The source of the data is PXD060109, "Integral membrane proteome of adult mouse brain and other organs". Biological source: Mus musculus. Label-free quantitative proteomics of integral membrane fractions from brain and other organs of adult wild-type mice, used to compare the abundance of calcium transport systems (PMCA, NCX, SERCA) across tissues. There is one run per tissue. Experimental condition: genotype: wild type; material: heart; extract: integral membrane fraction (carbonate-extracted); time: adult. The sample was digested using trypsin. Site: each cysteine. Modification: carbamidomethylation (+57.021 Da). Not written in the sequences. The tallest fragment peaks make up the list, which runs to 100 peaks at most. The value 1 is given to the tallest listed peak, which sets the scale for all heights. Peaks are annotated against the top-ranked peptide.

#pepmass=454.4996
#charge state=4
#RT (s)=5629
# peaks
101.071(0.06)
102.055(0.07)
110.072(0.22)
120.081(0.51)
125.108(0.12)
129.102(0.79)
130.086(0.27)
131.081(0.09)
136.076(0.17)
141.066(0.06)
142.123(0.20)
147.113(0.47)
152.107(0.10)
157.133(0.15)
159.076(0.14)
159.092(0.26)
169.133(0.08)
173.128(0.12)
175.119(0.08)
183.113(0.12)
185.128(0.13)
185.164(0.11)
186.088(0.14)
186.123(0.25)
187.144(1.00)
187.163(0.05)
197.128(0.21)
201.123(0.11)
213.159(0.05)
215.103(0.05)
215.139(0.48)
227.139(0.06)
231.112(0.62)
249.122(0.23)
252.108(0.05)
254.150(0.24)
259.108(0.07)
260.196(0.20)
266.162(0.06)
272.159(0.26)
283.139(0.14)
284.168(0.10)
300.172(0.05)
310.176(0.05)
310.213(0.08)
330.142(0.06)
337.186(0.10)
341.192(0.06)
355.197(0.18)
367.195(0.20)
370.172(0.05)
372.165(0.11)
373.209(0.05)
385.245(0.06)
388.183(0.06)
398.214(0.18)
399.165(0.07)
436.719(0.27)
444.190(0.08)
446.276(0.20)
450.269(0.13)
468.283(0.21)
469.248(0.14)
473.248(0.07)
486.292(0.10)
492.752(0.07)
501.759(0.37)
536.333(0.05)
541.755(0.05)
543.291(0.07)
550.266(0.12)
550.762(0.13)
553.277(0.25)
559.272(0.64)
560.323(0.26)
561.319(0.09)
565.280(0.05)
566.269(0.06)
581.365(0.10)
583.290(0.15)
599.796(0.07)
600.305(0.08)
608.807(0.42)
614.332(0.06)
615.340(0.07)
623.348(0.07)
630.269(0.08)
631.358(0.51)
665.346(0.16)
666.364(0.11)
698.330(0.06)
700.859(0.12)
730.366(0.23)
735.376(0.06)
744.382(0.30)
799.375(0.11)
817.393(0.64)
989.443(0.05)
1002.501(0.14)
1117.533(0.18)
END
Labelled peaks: 187.144 = a(2), 129.102 = y(1)-H2O, 817.393 = y(8), 559.272 = y(11)²⁺, 120.081 = imm(F), 215.139 = b(2), 147.113 = y(1), 608.807 = y(12)²⁺, 501.759 = y(10)²⁺, 744.382 = y(15)²⁺, 130.086 = y(1)-NH3, 272.159 = LSA internal, 186.123 = GK internal, 254.150 = LSA-H2O internal, 730.366 = y(7), 110.072 = imm(H), 468.283 = b(5)-H2O, 197.128 = b(2)-H2O, 398.214 = y(4), 1117.533 = y(11), 665.346 = y(13)²⁺, 157.133 = AL-CO internal, 583.290 = y(6), 469.248 = y(5), 1002.501 = y(10), 186.088 = NA internal, 159.076 = SA internal, 185.128 = AL internal, 550.762 = y(11)-NH3²⁺, 173.128 = LS-CO internal, 700.859 = y(14)²⁺, 550.266 = y(11)-H2O²⁺, 183.113 = LS-H2O internal, 799.375 = y(8)-H2O, 185.164 = LV-CO internal, 201.123 = LS internal, 284.168 = y(2), 486.292 = b(5), 581.365 = b(6)-H2O, 131.081 = SA-CO internal, 310.213 = b(3)-H2O, 473.248 = y(9)²⁺, 599.796 = y(12)-H2O²⁺, 492.752 = y(10)-H2O²⁺, 735.376 = y(15)-H2O²⁺, 266.162 = y(2)-H2O, 341.192 = y(3), 388.183 = DGKS internal, 385.245 = LSAL internal, 566.269 = y(6)-NH3, 141.066 = SA-H2O internal, 215.103 = VD internal, 373.209 = TLSA internal, 252.108 = GGH internal, 213.159 = LV internal
Candidate sequences:
#1 LTLSALVDGKSFNAGGHK [0.99]
Molecular formula: C80H131N23O25
Calculated mass: 1813.9686 Da
Explained intensity: 65%
Bond coverage: 16 of 17
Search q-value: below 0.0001
Protein's organism: Mus musculus
Order not fixed by the main ion series: L1-T2